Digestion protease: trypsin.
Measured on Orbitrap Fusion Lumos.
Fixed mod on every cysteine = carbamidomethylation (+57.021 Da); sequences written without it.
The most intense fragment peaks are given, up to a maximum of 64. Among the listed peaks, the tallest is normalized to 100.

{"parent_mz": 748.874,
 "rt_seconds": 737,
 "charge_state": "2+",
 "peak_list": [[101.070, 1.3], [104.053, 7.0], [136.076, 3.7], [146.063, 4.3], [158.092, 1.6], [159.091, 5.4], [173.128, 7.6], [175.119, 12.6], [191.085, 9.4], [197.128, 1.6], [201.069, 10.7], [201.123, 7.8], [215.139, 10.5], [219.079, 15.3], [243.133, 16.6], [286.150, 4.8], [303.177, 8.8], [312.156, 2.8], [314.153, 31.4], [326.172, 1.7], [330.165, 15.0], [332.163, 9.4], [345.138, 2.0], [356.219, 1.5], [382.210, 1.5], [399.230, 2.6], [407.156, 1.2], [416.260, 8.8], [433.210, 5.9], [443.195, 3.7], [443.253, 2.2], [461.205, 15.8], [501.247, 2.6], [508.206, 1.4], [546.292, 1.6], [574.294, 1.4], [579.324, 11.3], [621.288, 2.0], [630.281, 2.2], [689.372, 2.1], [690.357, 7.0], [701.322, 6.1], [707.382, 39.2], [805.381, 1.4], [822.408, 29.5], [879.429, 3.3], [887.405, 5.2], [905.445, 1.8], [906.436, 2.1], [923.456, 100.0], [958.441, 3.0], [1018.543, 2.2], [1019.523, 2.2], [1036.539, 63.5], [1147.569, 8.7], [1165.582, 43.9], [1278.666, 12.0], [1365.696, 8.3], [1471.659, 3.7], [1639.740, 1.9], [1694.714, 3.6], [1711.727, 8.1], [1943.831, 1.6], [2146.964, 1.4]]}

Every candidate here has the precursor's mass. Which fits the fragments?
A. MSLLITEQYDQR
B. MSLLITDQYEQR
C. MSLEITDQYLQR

C, which is MSLEITDQYLQR.

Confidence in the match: 99%
Fragment annotation:
175.12	y1
303.18	y2
416.26	y3
579.32	y4
707.38	y5
822.41	y6
923.46	y7
1036.54	y8
1165.58	y9
1278.67	y10
1365.70	y11
219.08	b2
332.16	b3
461.21	b4
574.29	b5
158.09	y1-NH3
286.15	y2-NH3
399.23	y3-NH3
690.36	y5-NH3
805.38	y6-NH3
905.45	y7-H2O
906.44	y7-NH3
1147.57	y9-H2O
201.07	b2-H2O
314.15	b3-H2O
443.20	b4-H2O
191.09	a2
433.21	a4
546.29	a5
173.13	int SL-CO
197.13	int IT-H2O
201.12	int SL
215.14	int IT
243.13	int LE
312.16	int SLE-H2O
330.17	int SLE
345.14	int TDQ
356.22	int LEI
407.16	int DQY
508.21	int TDQY
101.07	immonium Q
104.05	immonium M
136.08	immonium Y